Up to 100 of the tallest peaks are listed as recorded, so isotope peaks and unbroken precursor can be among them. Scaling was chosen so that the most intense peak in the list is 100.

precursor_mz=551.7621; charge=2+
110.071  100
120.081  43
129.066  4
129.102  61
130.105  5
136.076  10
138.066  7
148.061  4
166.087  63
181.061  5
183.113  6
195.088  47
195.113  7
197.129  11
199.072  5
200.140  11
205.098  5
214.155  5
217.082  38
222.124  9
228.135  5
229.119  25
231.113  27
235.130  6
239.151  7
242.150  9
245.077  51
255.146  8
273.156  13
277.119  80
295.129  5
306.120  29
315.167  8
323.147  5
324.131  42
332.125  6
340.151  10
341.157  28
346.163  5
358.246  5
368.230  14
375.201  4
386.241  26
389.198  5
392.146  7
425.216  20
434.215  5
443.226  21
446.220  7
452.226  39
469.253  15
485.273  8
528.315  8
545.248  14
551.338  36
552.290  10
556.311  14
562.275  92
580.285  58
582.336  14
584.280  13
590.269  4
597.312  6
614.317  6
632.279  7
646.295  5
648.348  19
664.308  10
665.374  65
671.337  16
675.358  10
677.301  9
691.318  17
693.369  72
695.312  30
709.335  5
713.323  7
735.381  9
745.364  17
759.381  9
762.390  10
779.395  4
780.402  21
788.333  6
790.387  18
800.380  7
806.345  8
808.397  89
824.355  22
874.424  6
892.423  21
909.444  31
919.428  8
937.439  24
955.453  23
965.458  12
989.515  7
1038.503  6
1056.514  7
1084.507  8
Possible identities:
1. HGEKQLDEF | 0.99
Mods: none
Formula: C48H71N13O17
Calculated mass: 1101.5091 Da
Precursor error: +0.5 ppm
Organism: Caenorhabditis elegans
Measured neutral mass: 1101.510 Da
Peak assignments:
110.071 imm. H
120.081 imm. F
166.087 y1
195.088 b2
214.155 internal QL-CO
217.082 internal DE-CO
229.119 internal LD
242.150 internal QL
245.077 internal DE
277.119 y2-H2O
295.129 y2
306.120 b3-H2O
315.167 internal GEK
324.131 b3
392.146 y3-H2O
434.215 b4-H2O
443.226 internal GEKQ
452.226 b4
485.273 internal KQLD
552.290 a5
562.275 b5-H2O
580.285 b5
665.374 a6
675.358 b6-H2O
693.369 b6
779.395 y6
780.402 a7
790.387 b7-H2O
808.397 b7
909.444 a8
919.428 b8-H2O
937.439 b8
965.458 y8

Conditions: Sample source (organism): Caenorhabditis elegans. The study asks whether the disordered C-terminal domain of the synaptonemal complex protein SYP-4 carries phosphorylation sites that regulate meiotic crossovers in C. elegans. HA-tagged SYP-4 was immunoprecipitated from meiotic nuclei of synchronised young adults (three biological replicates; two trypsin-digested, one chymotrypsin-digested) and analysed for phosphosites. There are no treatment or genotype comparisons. Digestion protease: chymotrypsin.